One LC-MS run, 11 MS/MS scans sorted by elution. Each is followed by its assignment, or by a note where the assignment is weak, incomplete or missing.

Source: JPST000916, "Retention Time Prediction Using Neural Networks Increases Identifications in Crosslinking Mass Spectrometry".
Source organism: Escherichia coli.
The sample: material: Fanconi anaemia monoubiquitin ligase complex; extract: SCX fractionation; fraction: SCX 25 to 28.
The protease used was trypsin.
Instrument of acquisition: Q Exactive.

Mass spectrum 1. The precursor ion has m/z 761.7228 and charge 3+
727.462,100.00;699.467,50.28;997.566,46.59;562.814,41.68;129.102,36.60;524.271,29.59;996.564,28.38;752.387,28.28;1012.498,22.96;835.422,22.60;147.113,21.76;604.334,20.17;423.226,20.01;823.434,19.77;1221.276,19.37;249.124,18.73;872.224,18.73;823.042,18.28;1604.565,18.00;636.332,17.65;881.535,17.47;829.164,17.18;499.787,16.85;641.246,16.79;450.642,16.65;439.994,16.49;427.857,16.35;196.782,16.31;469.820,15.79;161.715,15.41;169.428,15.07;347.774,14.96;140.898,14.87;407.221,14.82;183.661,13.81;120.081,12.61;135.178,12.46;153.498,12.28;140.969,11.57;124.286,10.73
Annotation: 147.113 = y1 +K, 423.226 = y3 +FE, 524.271 = y4 +T, 752.387 = y6 +EV, 1012.498 = y8 +IM[+15.9949], 727.462 = b6, 881.535 = b8 +PG, 996.564 = b9 +D, 562.814 = b10^2 +Q, 636.332 = b11^2 +M[+15.9949], 129.102 = y1-H2O, 835.422 = y7-CH4SO, 699.467 = a6, 120.081 = imm(F)
Best candidate: FKRPVVPGDQM[+15.9949]IM[+15.9949]EVTFEK (99%)

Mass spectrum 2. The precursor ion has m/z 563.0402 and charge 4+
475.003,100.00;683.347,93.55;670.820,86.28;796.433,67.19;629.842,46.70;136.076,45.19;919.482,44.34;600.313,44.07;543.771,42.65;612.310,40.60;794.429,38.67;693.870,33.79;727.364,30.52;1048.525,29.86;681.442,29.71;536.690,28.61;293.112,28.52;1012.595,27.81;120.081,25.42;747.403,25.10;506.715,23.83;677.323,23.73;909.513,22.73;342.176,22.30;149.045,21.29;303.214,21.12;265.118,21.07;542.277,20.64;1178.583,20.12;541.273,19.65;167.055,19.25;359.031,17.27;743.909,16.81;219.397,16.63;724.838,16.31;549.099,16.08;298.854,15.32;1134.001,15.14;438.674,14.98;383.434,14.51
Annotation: 303.214 = y2 +KR, 747.403 = y6, 919.482 = y8 +TA, 1048.525 = y9 +E, 670.820 = y11^2 +YE, 727.364 = y12^2 +L, 541.273 = b5, 612.310 = b6 +A, 683.347 = b7 +A, 342.176 = b7^2, 796.433 = b8 +L, 909.513 = b9 +L, 265.118 = internal YE-CO, 293.112 = internal YE, 136.076 = imm(Y)
Best candidate: RPASEAALLYEETAESVEKR (90%)

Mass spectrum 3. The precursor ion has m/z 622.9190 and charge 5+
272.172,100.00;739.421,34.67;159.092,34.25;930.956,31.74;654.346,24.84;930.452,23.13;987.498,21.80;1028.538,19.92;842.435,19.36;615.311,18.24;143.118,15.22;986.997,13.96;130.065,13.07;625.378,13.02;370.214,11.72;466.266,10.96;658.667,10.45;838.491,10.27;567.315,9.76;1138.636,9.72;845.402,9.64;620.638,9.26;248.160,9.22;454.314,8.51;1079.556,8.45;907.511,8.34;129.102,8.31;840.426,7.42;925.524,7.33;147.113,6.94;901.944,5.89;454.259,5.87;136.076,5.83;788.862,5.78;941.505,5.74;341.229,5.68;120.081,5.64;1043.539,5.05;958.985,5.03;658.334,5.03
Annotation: 147.113 = y1 +K, 248.160 = y2 +T, 466.266 = y4 +FA, 567.315 = y5 +T, 654.346 = y6 +S, 840.426 = y7 +W, 930.452 = b17^2, 620.638 = b17^3, 986.997 = b18^2 +I, 658.334 = b18^3, 1043.539 = b19^2 +L, 129.102 = y1-H2O, 143.118 = a2, 120.081 = imm(F), 159.092 = imm(W), 658.667 = b18^3 M+1, 930.956 = b17^2 M+1, 987.498 = b18^2 M+1
Best candidate: GLITEHVQHTGSQRGEEILANWSTFATK (90%)

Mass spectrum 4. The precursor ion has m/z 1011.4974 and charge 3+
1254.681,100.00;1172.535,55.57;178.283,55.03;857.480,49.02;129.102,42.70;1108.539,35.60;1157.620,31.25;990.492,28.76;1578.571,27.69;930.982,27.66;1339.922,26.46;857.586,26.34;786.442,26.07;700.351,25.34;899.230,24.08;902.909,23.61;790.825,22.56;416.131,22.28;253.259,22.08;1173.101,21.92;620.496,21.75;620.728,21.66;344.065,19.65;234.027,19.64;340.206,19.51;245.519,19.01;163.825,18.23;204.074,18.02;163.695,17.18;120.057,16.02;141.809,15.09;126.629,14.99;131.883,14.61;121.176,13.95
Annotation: 786.442 = y7, 857.480 = y8 +A, 1157.620 = y11 +SNV, 1254.681 = y12 +P, 930.982 = y17^2, 1172.535 = b10, 1108.539 = b10-CH4SO
Best candidate: GRASYTM[+15.9949]EFLKYDEAPSNVAQAVIEAR (60%)

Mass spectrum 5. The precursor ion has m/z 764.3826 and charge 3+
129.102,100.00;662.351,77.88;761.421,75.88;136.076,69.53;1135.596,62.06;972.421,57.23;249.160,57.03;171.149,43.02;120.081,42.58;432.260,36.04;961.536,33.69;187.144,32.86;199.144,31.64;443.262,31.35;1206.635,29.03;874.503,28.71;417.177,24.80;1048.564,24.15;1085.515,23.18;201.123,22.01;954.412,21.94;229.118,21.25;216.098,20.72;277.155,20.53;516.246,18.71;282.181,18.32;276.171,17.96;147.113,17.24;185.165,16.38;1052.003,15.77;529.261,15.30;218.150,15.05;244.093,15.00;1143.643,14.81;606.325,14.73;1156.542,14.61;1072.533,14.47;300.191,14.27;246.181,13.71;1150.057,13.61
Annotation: 147.113 = y1 +K, 246.181 = y2 +V, 432.260 = y3 +W, 662.351 = y5 +TE, 761.421 = y6 +V, 874.503 = y7 +L, 961.536 = y8 +S, 1048.564 = y9 +S, 1135.596 = y10 +S, 1206.635 = y11 +A, 1072.533 = y20^2, 276.171 = b2 +FK, 972.421 = b9, 1085.515 = b10 +I, 1156.542 = b11 +A, 129.102 = y1-H2O, 954.412 = b9-H2O, 201.123 = internal SL, 216.098 = internal GSA, 282.181 = internal SLV-H2O, 300.191 = internal SLV, 417.177 = internal TEW, 516.246 = internal VTEW, 120.081 = imm(F), 136.076 = imm(Y)
Best candidate: FKTYGC[+57.0215]GSAIASSSLVTEWVK (99%)

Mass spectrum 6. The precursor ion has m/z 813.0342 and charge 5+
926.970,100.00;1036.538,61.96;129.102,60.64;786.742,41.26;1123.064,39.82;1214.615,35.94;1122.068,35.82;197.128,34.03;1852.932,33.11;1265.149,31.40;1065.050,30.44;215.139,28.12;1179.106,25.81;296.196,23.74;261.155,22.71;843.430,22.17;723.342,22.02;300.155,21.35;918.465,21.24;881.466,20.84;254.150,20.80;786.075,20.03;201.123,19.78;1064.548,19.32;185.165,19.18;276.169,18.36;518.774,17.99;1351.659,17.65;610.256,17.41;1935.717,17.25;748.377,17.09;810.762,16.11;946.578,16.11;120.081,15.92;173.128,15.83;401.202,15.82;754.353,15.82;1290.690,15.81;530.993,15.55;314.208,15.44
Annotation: 261.155 = y3 +GGK, 1214.615 = y11, 1351.659 = y12 +H, 1852.932 = y16, 926.970 = y16^2, 1064.548 = y18^2 +FK, 1122.068 = y19^2 +D, 748.377 = y19^3, 786.075 = y20^3 +L, 843.430 = y22^3 +TA, 215.139 = b2 +IT, 314.208 = b3 +V, 1036.538 = b10, 518.774 = b10^2, 129.102 = y1-H2O, 918.465 = y16-NH3^2, 197.128 = b2-H2O, 296.196 = b3-H2O, 173.128 = internal TV-CO, 201.123 = internal TV, 276.169 = internal FK, 300.155 = internal ALD, 401.202 = internal TALD, 754.353 = internal PYQLHD, 120.081 = imm(F), 1065.050 = y18^2 M+1
Best candidate: ITVLVGHDSNIASLLTALDFKPYQLHDQNERTPIGGK (90%)

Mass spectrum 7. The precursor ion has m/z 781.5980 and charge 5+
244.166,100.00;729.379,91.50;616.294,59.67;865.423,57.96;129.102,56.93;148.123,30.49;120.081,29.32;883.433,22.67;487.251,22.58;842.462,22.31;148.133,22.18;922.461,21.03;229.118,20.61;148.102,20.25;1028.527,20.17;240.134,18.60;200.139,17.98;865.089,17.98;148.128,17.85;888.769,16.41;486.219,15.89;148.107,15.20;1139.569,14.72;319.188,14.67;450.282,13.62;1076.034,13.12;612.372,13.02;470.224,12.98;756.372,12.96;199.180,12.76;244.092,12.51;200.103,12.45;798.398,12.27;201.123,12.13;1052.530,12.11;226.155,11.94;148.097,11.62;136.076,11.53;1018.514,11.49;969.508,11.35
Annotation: 244.166 = y2 +PK, 487.251 = y4 +QD, 616.294 = y5 +E, 729.379 = y6 +L, 842.462 = y7 +I, 1028.527 = y9 +DA, 200.139 = b2 +AK, 450.282 = b4 +HL, 1139.569 = b21^2, 865.089 = b24^3 +ISD, 888.769 = b25^3 +A, 129.102 = y1-H2O, 226.155 = y2-H2O, 470.224 = y4-NH3, 319.188 = b3-H2O, 201.123 = internal IS, 229.118 = internal LD, 244.092 = internal DQ, 486.219 = internal LEQD, 120.081 = imm(F)
Best candidate: AKHLFTSESVSEGHPDKIADQISDAVLDAILEQDPK (90%)

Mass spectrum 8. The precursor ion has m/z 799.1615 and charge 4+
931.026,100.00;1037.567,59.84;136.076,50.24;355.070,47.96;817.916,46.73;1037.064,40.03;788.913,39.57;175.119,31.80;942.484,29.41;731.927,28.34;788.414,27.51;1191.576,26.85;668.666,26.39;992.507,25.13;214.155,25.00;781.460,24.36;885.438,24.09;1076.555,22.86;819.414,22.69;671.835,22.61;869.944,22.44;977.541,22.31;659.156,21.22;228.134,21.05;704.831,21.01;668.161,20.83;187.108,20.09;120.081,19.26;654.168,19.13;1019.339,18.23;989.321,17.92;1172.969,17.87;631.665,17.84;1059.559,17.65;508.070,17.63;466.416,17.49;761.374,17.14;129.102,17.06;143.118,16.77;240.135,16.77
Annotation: 175.119 = y1 +R, 1076.555 = y9, 1191.576 = y10 +D, 788.414 = y14^2, 869.944 = y15^2 +Y, 187.108 = b2 +VS, 977.541 = b9, 671.835 = b12^2 +YSD, 136.076 = imm(Y), 788.913 = y14^2 M+1
Best candidate: VSLIHVDVNYSDLYTGLIDVNLGDM[+15.9949]QKR (90%)

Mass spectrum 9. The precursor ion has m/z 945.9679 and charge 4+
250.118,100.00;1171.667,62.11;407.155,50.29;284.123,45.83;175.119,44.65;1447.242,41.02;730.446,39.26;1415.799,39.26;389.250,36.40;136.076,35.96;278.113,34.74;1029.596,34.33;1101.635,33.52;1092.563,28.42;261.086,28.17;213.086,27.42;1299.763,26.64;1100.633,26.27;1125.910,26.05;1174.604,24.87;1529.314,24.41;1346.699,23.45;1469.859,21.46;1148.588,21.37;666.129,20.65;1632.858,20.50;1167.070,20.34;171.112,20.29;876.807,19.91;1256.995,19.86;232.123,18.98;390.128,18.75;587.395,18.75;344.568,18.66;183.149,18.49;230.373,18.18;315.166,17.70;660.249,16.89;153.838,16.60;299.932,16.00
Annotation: 175.119 = y1 +R, 389.250 = y3 +TI, 730.446 = y6 +IID, 1029.596 = y9 +EAV, 1100.633 = y10 +A, 1171.667 = y11 +A, 1299.763 = y12 +K, 1174.604 = y22^2, 278.113 = b2 +NY, 407.155 = b3 +E, 261.086 = b2-NH3, 390.128 = b3-NH3, 250.118 = a2, 171.112 = internal AV, 213.086 = internal PD, 284.123 = internal PDA, 315.166 = internal VTN, 136.076 = imm(Y), 1101.635 = y10 M+1
Best candidate: NYETPDAVEASQKGSNDFVTNVDKAAEAVIIDTIR (90%)

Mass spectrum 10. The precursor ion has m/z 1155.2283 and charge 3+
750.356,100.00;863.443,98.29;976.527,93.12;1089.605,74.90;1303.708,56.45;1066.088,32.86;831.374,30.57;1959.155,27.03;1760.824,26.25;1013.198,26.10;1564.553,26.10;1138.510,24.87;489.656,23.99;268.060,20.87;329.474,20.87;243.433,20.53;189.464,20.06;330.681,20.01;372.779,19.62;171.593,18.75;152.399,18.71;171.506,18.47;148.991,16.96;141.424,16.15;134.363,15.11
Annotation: 750.356 = y6, 863.443 = y7 +L, 976.527 = y8 +L, 1089.605 = y9 +L, 1303.708 = y11 +DV, 831.374 = b15^2, 1760.824 = b16 +V, 1138.510 = b21^2
Best candidate: M[+15.9949]ADLLDATHGYQLTDVAEEADVLLLNTC[+57.0215]SIR (90%)

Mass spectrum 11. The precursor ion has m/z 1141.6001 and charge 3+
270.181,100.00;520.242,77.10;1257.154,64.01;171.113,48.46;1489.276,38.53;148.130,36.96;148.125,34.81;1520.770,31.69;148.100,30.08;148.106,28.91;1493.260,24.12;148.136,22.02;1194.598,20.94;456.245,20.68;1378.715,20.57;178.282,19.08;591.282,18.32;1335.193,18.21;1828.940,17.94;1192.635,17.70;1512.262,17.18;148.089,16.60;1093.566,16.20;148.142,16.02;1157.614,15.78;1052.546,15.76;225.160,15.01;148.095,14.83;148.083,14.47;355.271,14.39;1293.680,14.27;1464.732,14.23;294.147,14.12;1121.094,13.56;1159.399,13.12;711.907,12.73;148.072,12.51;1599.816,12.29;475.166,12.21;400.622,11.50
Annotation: 294.147 = y2 +M[+15.9949]K, 520.242 = y4 +PE, 591.282 = y5 +A, 1093.566 = y9, 1194.598 = y10 +T, 1293.680 = y11 +V, 1828.940 = y16, 1121.094 = y20^2, 1520.770 = y30^2, 171.113 = b2 +VA, 270.181 = b3 +V, 456.245 = y4-CH4SO, 1512.262 = y30-NH3^2
Best candidate: VAVIGGGNSGVEAAIDLAGIVEHVTLLEFAPEM[+15.9949]K (90%)